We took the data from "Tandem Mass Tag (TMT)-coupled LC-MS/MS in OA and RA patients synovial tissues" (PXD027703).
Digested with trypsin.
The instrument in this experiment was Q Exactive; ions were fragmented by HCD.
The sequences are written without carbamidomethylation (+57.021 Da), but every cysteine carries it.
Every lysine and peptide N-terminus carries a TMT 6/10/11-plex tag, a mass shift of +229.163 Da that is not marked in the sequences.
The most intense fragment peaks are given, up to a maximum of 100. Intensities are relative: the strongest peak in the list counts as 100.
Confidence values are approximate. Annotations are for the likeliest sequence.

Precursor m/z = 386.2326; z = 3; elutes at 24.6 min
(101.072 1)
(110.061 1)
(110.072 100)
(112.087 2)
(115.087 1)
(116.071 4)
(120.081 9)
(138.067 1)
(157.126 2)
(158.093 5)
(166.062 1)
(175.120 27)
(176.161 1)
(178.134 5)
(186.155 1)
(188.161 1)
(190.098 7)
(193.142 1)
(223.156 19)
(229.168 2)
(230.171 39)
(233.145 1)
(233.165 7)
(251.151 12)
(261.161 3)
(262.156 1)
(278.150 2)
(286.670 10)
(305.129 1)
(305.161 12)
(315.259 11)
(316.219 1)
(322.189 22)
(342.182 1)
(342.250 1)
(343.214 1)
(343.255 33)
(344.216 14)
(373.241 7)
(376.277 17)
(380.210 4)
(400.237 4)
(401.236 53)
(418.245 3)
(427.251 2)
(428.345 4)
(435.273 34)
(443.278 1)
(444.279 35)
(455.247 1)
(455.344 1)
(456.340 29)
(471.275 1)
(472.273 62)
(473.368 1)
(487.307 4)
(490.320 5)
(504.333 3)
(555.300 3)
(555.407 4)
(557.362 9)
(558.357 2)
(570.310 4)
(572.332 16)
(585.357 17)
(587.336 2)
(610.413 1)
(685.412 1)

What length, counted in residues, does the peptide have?
Peptide length = 8 residues.

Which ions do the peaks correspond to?
110.072 = immonium H; 472.273 = b3; 401.236 = b2; 230.171 = intact tag; 444.279 = a3; 435.273 = y3; 175.120 = y1; 322.189 = y2; 223.156 = int(IH-CO); 585.357 = b4; 572.332 = y4; 344.216 = b1; 305.161 = y2-NH3; 251.151 = int(IH); 286.670 = y4++; 557.362 = a4; 120.081 = immonium F; 233.165 = int(IF-CO); 373.241 = a2; 158.093 = y1-NH3; 418.245 = y3-NH3; 261.161 = int(IF); 555.300 = y4-NH3; 112.087 = immonium R-NH3; 316.219 = a1; 343.214 = y5++; 685.412 = y5; 455.247 = b3-NH3

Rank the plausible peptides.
{"NGAIHIFR": 0.99}

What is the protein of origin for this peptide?
Periostin (POSTN, Q15063), residues 482 to 489.